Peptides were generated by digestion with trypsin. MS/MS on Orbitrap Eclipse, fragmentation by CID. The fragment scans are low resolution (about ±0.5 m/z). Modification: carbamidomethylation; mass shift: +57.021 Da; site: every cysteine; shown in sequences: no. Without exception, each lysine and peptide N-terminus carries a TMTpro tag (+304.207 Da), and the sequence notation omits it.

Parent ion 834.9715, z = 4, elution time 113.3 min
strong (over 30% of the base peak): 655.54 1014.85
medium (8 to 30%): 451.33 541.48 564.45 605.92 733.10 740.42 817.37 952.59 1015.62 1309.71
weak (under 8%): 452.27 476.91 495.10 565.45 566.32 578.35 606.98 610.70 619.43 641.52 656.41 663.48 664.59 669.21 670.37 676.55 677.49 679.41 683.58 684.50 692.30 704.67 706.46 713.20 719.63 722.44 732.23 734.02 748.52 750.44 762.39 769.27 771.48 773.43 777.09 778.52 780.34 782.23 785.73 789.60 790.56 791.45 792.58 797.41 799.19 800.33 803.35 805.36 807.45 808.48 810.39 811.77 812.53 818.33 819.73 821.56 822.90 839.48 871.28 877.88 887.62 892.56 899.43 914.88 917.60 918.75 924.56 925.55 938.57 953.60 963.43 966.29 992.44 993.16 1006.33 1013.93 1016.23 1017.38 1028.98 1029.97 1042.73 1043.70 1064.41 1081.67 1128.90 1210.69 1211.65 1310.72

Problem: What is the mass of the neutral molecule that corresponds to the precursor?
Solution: 3335.857 Da, i.e. (m/z − 1.00728) × 4.

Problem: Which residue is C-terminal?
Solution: K, lysine.

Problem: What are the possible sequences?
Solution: ELEYLEEVPPGNVLGIGGLQDFVLK
Match confidence: 99%

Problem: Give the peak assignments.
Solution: 1014.85 -> y17++, 655.54 -> b8++, 605.92 -> b7++, 564.45 -> y2, 451.33 -> y1, 541.48 -> b6++, 1309.71 -> b8, 952.59 -> b5, 925.55 -> y5, 1310.72 -> b8 isotope, 565.45 -> y2 isotope, 953.60 -> b5 isotope, 839.48 -> b4, 663.48 -> y3, 1210.69 -> b7, 452.27 -> y1 isotope, 1211.65 -> b7 isotope, 1081.67 -> b6

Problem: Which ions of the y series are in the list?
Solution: y1, y2, y3, y5 and y17.